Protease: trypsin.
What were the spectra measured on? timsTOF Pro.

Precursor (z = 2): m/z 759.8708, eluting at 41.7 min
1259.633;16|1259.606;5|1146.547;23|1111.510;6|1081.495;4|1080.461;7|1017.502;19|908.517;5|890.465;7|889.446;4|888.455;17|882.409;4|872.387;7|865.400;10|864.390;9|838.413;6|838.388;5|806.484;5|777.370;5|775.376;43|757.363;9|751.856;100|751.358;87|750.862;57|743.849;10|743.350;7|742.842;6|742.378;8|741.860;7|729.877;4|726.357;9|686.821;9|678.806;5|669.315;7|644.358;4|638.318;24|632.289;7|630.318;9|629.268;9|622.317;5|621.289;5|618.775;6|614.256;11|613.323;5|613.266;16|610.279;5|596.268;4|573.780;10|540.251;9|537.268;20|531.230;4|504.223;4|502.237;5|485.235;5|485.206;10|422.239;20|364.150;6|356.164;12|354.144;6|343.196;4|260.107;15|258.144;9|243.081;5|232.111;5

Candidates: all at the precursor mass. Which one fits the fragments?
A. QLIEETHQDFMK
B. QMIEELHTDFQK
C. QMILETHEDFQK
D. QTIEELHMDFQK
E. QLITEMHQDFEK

Option B: QMIEELHTDFQK. The counts of b and y ions that match are 4 for A, 13 for B, 8 for C, 4 for D and 1 for E.

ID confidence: firm, 99%
Peak assignments: 232.111: a(2), 243.081: b(2)-NH3, 258.144: y(2)-NH3, 260.107: b(2), 354.144: HTD internal, 356.164: b(3)-NH3, 364.150: TDF internal, 422.239: y(3), 485.206: b(4)-NH3, 502.237: b(4), 537.268: y(4), 540.251: b(9)-H2O 2+, 573.780: y(9) 2+, 613.266: b(5)-H2O, 614.256: b(5)-NH3, 621.289: y(5)-NH3, 630.318: y(10) 2+, 638.318: y(5), 686.821: b(11) 2+, 726.357: b(6)-H2O, 750.862: prec-H2O 2+, 751.358: prec-NH3 2+, 751.856: prec-NH3 2+ isotope, 757.363: y(6)-H2O, 775.376: y(6), 864.390: b(7)-NH3, 888.455: y(7), 1017.502: y(8), 1080.461: b(9)-NH3, 1146.547: y(9), 1259.633: y(10)